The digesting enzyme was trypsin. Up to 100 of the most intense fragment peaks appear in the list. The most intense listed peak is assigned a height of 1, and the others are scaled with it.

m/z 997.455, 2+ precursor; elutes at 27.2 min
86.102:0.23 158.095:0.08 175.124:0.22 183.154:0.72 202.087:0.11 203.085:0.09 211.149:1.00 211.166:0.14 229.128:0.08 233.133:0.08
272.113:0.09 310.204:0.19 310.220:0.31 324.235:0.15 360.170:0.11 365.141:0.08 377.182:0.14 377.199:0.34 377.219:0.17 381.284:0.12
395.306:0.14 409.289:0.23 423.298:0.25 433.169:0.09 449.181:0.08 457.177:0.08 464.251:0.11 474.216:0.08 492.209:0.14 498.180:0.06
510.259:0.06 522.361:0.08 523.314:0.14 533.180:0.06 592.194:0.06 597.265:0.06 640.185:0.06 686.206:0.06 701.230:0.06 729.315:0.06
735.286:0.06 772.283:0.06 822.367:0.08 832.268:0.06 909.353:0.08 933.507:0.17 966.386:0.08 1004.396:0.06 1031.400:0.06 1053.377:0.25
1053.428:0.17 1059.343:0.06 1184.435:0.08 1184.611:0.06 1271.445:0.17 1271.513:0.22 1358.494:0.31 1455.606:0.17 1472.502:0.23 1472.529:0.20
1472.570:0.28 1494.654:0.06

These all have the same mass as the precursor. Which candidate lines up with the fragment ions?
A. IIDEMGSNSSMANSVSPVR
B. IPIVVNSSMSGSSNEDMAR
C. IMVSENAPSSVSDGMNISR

B. The matched b and y ions number 1 for A, 16 for B and 1 for C.

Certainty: 99%
Peak annotations: {"158.095": "y1-NH3+", "175.124": "y1+", "183.154": "a2+", "203.085": "internal MA", "211.149": "b2+", "229.128": "y2-NH3+", "324.235": "b3+", "360.170": "y3-NH3+", "377.199": "y3+", "395.306": "a4+", "423.298": "b4+", "474.216": "y4-H2O+", "492.209": "y4+", "522.361": "b5+", "735.286": "y6+", "822.367": "y7+", "909.353": "y8+", "966.386": "y9+", "1053.428": "y10+", "1184.435": "y11+", "1271.513": "y12+", "1358.494": "y13+", "1472.570": "y14+"}